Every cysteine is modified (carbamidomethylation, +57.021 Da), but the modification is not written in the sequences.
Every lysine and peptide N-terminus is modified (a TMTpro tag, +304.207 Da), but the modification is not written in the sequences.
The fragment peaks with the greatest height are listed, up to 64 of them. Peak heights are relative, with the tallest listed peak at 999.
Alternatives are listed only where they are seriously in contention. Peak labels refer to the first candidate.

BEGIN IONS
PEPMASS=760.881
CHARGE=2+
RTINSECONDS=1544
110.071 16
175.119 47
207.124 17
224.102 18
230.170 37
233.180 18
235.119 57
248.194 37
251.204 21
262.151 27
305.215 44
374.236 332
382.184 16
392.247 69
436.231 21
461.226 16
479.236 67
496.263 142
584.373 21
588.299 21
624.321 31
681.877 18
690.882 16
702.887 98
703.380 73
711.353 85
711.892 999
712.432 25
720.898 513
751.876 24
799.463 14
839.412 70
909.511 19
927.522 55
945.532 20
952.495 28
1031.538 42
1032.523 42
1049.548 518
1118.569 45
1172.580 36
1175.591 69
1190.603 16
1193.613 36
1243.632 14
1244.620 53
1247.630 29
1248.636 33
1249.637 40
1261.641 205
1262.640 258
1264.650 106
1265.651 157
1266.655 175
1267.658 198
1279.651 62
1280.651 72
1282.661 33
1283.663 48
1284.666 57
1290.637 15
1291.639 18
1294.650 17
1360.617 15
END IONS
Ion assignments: 110.071 is Imm-H, 175.119 is y1, 207.124 is int(PH-CO), 235.119 is int(PH), 262.151 is y2, 305.215 is tag ion, 382.184 is y3-NH3, 479.236 is y4-NH3, 496.263 is y4, 584.373 is b3-H3PO4, 624.321 is y5, 711.353 is y6, 711.892 is prec-H3PO4++, 712.432 is b4-H3PO4, 751.876 is prec-H2O++, 799.463 is b5-H3PO4, 839.412 is y7, 927.522 is b6-H3PO4, 952.495 is y8, 1031.538 is y9-H2O, 1032.523 is y9-NH3, 1049.548 is y9
Best hit: S(ph)PLQSQPHSR
Est. probability: 99%
Alternative assignments: none
PTMs: phosphorylation on S1
Formula: C55[13C]7H103N18[15N]2O22P
Calculated mass: 1519.7469 Da
Cleavages seen: 8 of 9
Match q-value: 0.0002
Source protein: Ena/VASP-like protein (Evl, P70429)
Protein positions: 352-361
Species: Mus musculus
Neutral mass: 1519.747 Da

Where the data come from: Species sampled: Mus musculus. Sample conditions: material: bone marrow-derived macrophages. Protein digestion was performed with trypsin. Run on Orbitrap Eclipse, fragmented with HCD.